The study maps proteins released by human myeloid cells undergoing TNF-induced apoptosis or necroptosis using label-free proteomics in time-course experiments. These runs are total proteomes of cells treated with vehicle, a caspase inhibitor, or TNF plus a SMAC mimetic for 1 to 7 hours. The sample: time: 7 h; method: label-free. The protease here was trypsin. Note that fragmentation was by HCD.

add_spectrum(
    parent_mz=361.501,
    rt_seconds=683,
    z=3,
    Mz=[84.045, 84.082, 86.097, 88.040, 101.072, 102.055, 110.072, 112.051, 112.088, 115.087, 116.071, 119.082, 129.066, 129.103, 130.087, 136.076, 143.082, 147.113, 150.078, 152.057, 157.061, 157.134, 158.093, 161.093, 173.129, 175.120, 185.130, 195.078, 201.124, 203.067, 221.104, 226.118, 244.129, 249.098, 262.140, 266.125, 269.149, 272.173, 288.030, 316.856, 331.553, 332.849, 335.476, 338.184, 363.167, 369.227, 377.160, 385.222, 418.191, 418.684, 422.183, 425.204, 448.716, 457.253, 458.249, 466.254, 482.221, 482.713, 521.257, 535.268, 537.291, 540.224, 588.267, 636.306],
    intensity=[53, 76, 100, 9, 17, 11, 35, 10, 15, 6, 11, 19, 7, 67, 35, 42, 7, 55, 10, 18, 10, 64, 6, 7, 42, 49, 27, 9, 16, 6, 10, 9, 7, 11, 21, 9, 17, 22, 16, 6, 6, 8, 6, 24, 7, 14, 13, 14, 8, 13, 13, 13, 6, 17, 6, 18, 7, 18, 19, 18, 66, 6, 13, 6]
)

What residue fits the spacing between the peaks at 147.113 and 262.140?
Subtraction gives 115.027, which matches the residue mass of aspartate (D) (115.027).

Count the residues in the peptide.
A total of 8 residues.

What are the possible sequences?
TQQHYYDK
Estimated confidence: 99%

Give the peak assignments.
84.05 Q-NH3 immonium, 84.08 K-NH3 immonium, 88.04 D immonium, 101.07 Q immonium, 110.07 H immonium, 129.10 y1-H2O, 130.09 y1-NH3, 136.08 Y immonium, 147.11 y1, 244.13 y2-H2O, 262.14 y2, 363.17 y5++, 418.19 y6-H2O++, 418.68 y6-NH3++, 425.20 y3, 482.22 y7-H2O++, 482.71 y7-NH3++, 588.27 y4

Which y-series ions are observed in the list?
y1, y2, y3, y4 and y5.

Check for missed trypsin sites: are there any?
No site was missed.

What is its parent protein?
Glycogen phosphorylase, liver form (PYGL, P06737), residues 71 to 78.